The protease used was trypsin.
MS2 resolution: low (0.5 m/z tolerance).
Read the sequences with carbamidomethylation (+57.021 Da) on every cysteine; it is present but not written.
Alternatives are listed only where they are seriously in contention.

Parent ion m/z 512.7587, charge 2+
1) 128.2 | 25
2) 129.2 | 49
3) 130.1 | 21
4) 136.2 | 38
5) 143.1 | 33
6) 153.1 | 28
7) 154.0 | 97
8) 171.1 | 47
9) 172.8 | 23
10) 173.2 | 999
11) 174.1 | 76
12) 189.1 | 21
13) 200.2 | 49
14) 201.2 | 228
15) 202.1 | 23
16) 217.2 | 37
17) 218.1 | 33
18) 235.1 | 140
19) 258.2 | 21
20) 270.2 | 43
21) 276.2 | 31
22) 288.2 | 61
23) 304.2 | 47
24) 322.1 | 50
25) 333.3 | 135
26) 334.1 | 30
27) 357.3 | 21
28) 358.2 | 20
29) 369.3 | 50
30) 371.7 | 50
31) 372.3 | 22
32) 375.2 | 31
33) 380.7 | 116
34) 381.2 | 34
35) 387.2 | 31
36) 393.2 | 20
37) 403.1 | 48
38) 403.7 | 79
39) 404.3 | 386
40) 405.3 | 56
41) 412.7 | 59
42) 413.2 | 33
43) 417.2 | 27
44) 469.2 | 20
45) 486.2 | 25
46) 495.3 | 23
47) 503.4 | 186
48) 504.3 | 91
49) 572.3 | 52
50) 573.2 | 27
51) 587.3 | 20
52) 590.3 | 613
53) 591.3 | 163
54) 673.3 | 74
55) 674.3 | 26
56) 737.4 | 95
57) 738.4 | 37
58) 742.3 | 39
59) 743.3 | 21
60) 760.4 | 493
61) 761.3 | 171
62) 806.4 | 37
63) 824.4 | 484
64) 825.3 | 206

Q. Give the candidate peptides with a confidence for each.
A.
#1 SISM(ox)SVAGSR(me) - 90%

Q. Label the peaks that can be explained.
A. 171.1 y1-H2O, 173.2 a2, 189.1 y1, 201.2 b2, 258.2 y2-H2O, 270.2 b3-H2O, 276.2 y2, 288.2 b3, 333.3 y3, 387.2 y4-NH3, 404.3 y4, 405.3 y4 M+1, 417.2 b4-H2O, 503.4 y5, 572.3 y6-H2O, 590.3 y6, 591.3 y6 M+1, 737.4 y7, 738.4 y7 M+1, 806.4 y8-H2O, 824.4 y8, 825.3 y8 M+1